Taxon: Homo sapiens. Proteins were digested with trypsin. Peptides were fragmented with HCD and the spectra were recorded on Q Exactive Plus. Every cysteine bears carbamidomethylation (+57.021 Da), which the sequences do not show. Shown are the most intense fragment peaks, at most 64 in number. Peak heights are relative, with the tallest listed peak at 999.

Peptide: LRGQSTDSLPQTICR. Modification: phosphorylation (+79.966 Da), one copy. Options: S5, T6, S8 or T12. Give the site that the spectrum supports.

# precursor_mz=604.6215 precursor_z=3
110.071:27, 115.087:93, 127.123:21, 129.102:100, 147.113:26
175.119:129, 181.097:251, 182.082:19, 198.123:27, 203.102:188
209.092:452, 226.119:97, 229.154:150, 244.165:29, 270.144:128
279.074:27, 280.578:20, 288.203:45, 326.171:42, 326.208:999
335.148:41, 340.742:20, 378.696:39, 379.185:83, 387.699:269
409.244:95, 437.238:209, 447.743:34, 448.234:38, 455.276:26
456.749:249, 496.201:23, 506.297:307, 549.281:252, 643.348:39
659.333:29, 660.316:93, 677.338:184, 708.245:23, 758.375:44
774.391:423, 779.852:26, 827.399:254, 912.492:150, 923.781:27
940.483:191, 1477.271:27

The modified residue is S8: LRGQSTDS[Phospho]LPQTICR. Fits S8, not T6: b6 at 643.348 and b7 at 758.375. b6 at 643.348 and b7 at 758.375 can be matched with the modification on S8, but not with it on S5. S8, not T12, is consistent with y6++ at 387.699, y4 at 549.281 and y6 at 774.391.

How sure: 99%
Peak labels: y1 +R = 175.119, y2 +C = 335.148, y3 +I = 448.234, y4 +T = 549.281, y5 +Q = 677.338, y6 +P = 774.391, y6++ = 387.699, b4 = 455.276, b6 +ST = 643.348, b7 +D = 758.375, y5-H2O = 659.333, y5-NH3 = 660.316, y6-H2O++ = 378.696, y6-NH3++ = 379.185, b8-H3PO4 = 827.399, b9-H3PO4 = 940.483